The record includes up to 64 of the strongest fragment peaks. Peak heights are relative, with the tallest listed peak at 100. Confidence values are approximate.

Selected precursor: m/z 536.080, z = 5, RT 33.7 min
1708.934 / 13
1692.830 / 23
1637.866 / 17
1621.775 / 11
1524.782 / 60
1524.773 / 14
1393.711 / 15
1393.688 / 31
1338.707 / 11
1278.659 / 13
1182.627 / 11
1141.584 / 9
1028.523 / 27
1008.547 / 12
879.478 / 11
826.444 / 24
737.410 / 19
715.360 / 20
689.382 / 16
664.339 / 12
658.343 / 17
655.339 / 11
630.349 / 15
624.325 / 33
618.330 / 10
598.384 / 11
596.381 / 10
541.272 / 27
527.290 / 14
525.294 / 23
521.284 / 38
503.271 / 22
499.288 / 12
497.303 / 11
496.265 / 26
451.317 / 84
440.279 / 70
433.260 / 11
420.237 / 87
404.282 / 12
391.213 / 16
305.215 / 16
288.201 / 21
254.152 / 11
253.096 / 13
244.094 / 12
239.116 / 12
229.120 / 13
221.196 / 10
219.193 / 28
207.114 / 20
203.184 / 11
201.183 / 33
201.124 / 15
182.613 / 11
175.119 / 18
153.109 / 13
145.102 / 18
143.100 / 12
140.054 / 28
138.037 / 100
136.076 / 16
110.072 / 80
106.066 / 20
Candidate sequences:
1) [+304.2054]-QGQAHMALHDIDAAVESFK[+304.2054] [99%]
Modified residues: an iTRAQ 8-plex tag on the N-terminus and an iTRAQ 8-plex tag on K19; Elemental formula: C103[13C]14H186N32[15N]2O35S; Explained intensity: 25%; Backbone bonds with an ion: 9 of 18; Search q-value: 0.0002; Source protein: peptidylprolyl isomerase (Ahy_A10g046807, A0A445B0K5); Position in protein: 304-322; Precursor neutral mass: 2675.364 Da; Order taken from the database: Q1-A4, M6-A7, L8-H9, I11-D12, A14-S17
Annotated peaks: 451.32 y(1); 598.38 y(2); 689.38 b(4); 826.44 b(5); 1028.52 b(7); 1278.66 b(9); 1393.69 b(10); 1621.78 b(12); 541.27 b(12)^3; 1692.83 b(13); 1338.71 precursor^2; 110.07 imm(H)

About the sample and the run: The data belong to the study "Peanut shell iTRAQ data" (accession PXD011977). The sample originates from Arachis hypogaea. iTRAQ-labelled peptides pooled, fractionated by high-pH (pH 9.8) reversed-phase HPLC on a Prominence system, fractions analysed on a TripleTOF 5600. Conditions of this sample: run type: fraction series; material: shell; extract: high-pH reversed-phase peptide fraction; itraq channels: mixed treatment conditions. The peptides result from digestion with trypsin. The spectra were recorded on TripleTOF 5600.